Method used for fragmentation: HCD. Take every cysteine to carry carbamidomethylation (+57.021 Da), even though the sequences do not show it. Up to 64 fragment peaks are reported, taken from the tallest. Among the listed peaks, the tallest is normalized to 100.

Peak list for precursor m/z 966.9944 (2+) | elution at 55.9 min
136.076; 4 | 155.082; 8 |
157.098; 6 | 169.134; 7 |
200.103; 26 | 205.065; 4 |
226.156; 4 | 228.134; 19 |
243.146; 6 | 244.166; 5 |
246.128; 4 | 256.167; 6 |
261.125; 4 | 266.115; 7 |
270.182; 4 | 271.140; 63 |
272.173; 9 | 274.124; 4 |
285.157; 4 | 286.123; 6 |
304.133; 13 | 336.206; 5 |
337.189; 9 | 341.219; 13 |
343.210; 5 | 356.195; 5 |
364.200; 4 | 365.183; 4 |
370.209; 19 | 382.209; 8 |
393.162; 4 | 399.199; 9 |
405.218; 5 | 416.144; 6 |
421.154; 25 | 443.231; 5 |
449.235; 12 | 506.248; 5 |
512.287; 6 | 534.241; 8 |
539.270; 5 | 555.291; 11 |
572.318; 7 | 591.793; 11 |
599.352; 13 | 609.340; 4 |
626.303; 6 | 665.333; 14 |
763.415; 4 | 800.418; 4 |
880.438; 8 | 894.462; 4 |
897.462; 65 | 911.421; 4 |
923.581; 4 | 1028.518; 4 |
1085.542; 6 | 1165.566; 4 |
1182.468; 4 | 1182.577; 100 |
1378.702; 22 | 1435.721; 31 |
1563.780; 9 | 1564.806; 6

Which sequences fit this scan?
(carb)-VGAVQGPVPGMPPMTQAPR (almost certain, 99%)

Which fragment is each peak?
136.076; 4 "n/a" | 155.082; 8 "internal-GP" |
157.098; 6 "n/a" | 169.134; 7 "n/a" |
200.103; 26 "b(2)" | 205.065; 4 "n/a" |
226.156; 4 "n/a" | 228.134; 19 "internal-VQ" |
243.146; 6 "a(3)" | 244.166; 5 "n/a" |
246.128; 4 "n/a" | 256.167; 6 "n/a" |
261.125; 4 "n/a" | 266.115; 7 "n/a" |
270.182; 4 "n/a" | 271.140; 63 "b(3)" |
272.173; 9 "y(2)" | 274.124; 4 "n/a" |
285.157; 4 "internal-VQG" | 286.123; 6 "internal-PGM" |
304.133; 13 "n/a" | 336.206; 5 "n/a" |
337.189; 9 "n/a" | 341.219; 13 "n/a" |
343.210; 5 "y(3)" | 356.195; 5 "internal-GAVQ" |
364.200; 4 "n/a" | 365.183; 4 "n/a" |
370.209; 19 "b(4)" | 382.209; 8 "internal-VQGP" |
393.162; 4 "n/a" | 399.199; 9 "n/a" |
405.218; 5 "n/a" | 416.144; 6 "n/a" |
421.154; 25 "n/a" | 443.231; 5 "n/a" |
449.235; 12 "n/a" | 506.248; 5 "y(9)-NH3^2" |
512.287; 6 "n/a" | 534.241; 8 "n/a" |
539.270; 5 "n/a" | 555.291; 11 "b(6)" |
572.318; 7 "y(5)" | 591.793; 11 "y(11)^2" |
599.352; 13 "n/a" | 609.340; 4 "n/a" |
626.303; 6 "internal-PPMTQA" | 665.333; 14 "n/a" |
763.415; 4 "n/a" | 800.418; 4 "y(7)" |
880.438; 8 "y(8)-NH3" | 894.462; 4 "n/a" |
897.462; 65 "y(8)" | 911.421; 4 "n/a" |
923.581; 4 "n/a" | 1028.518; 4 "n/a" |
1085.542; 6 "n/a" | 1165.566; 4 "y(11)-NH3" |
1182.468; 4 "n/a" | 1182.577; 100 "y(11)" |
1378.702; 22 "y(13)" | 1435.721; 31 "y(14)" |
1563.780; 9 "y(15)" | 1564.806; 6 "n/a"

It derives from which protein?
U1 small nuclear ribonucleoprotein A (SNRPA, P09012), residues 134 to 152.

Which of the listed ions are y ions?
y2, y3, y5, y7, y8, y11, y13, y14 and y15.

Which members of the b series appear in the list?
b2, b3, b4 and b6.

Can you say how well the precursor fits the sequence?
Using the theoretical m/z of 966.9928, one obtains an error of +1.7 ppm.